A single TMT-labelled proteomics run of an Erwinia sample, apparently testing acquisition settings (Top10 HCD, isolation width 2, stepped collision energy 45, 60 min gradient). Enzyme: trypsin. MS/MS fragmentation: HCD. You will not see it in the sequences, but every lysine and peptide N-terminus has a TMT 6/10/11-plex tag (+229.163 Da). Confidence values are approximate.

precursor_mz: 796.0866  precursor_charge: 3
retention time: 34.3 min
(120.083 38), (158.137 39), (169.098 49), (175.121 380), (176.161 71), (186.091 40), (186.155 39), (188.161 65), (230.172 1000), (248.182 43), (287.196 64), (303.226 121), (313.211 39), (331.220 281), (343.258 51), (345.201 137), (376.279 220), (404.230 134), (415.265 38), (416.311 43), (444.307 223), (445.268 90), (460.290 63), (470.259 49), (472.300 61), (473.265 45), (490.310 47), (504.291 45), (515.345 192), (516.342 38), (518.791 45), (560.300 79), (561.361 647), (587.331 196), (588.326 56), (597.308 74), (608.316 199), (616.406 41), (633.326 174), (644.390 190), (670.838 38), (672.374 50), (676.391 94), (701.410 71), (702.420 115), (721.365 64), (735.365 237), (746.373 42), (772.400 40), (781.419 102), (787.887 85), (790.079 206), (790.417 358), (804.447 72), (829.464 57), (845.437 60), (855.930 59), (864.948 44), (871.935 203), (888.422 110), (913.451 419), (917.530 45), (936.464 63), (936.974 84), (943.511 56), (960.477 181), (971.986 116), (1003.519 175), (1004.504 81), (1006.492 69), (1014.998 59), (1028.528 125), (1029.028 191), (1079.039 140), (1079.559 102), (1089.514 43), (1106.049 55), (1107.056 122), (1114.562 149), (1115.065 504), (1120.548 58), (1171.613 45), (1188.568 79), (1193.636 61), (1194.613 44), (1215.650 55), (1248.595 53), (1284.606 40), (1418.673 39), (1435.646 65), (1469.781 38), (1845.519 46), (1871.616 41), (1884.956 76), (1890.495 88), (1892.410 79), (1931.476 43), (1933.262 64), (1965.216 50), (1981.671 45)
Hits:
* TLAEGQNVEFEIQDGQK plus a sodium ion in place of a proton (+21.982 Da), site not determined (prob. 90%)
Measured neutral mass: 2385.238 Da
Fragment assignments: [(120.083, "imm. F"), (230.172, "cleaved tag"), (303.226, "a1"), (331.220, "b1"), (376.279, "y1"), (416.311, "a2"), (444.307, "b2"), (515.345, "b3"), (561.361, "y3"), (588.326, "y8-18^2"), (644.390, "b4"), (676.391, "y4"), (701.410, "b5"), (790.079, "precursor-18^3"), (790.417, "precursor-17^3"), (804.447, "y5"), (829.464, "b6"), (871.935, "y13^2"), (917.530, "y6"), (936.464, "y14^2"), (936.974, "y14^2 13C"), (943.511, "b7"), (971.986, "y15^2"), (1028.528, "y16^2"), (1029.028, "y16^2 13C"), (1193.636, "y8")]